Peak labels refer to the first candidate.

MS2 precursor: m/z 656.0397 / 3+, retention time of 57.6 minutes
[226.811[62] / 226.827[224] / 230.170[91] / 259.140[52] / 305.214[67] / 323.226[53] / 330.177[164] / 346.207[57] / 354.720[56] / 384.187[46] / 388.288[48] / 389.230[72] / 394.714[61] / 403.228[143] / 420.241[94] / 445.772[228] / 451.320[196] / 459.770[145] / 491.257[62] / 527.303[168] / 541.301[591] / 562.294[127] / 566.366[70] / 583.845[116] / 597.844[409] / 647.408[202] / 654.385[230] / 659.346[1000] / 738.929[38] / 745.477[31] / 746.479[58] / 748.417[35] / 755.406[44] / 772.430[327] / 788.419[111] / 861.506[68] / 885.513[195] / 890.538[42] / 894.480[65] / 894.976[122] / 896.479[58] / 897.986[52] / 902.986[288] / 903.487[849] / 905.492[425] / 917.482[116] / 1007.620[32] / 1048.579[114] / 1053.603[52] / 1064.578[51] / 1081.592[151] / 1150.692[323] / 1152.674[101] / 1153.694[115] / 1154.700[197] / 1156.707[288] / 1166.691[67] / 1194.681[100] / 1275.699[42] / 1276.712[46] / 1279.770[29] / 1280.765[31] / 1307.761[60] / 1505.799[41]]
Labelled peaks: 259.14: y2-NH3 | 305.21: whole tag | 330.18: y6++ | 346.21: b3++ | 384.19: internal PASQ | 394.71: b4-NH3++ | 403.23: b4++ | 459.77: b5++ | 491.26: y4 | 541.30: b6++ | 562.29: y5 | 597.84: b7++ | 654.39: b8++ | 659.35: y6 | 755.41: y7-NH3 | 772.43: y7 | 788.42: b4-NH3 | 885.51: y8 | 1048.58: y9 | 1053.60: a6 | 1064.58: b6-NH3 | 1081.59: b6 | 1166.69: a7 | 1194.68: b7 | 1275.70: y11 | 1276.71: y11 isotope | 1279.77: a8 | 1280.77: a8 isotope | 1307.76: b8 | 1505.80: y13
Rank 1: [TMTpro]-RTENLYILPASQTR (very strong, 99%)
Molecular formula: C80[13C]7H145N23[15N]2O26 | Error: +0.2 ppm | Matched intensity: 48% | Backbone bonds with an ion: 9 of 13 | Precursor neutral mass: 1965.097 Da

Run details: Digestion was done with trypsin. Note that the instrument was Orbitrap Fusion Lumos.